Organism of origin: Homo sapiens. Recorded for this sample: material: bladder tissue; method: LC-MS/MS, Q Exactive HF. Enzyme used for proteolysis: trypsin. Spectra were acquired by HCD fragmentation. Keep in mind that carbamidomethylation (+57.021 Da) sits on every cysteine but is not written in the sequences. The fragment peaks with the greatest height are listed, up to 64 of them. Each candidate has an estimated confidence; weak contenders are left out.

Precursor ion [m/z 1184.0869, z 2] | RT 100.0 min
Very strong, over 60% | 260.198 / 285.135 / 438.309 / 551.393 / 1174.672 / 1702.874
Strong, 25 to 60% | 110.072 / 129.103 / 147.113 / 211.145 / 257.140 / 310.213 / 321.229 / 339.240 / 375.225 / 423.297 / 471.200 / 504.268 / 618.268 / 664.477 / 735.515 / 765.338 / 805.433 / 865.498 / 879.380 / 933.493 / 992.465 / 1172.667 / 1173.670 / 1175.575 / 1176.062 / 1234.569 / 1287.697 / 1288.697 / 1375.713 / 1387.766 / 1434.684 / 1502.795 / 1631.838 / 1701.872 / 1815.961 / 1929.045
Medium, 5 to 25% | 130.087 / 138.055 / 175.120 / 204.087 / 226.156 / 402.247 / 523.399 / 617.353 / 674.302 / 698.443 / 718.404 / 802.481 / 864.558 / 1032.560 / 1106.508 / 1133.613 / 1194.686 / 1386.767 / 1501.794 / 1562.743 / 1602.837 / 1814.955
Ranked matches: {"HFGEFFNLNQTVQSTIEDIK": "almost certain"}
Chemical formula: C107H159N27O34; Matched intensity: 43%; Backbone bonds with an ion: 17 of 19; Organism: Homo sapiens; Precursor neutral mass: 2366.159 Da; Residues the ladder does not order: H1-F2, G3-E4
Annotation: imm H = 110.072, y1-H2O = 129.103, y1-NH3 = 130.087, y1 = 147.113, a2 = 257.140, y2 = 260.198, b2 = 285.135, y3 = 375.225, b4 = 471.200, y4 = 504.268, y5 = 617.353, b5 = 618.268, y6 = 718.404, b6 = 765.338, y7 = 805.433, b7 = 879.380, y8 = 933.493, b8 = 992.465, y9 = 1032.560, b9 = 1106.508, y10 = 1133.613, prec-NH3++ = 1175.575, b10 = 1234.569, y12 = 1375.713, b12 = 1434.684, b13 = 1562.743, y14 = 1602.837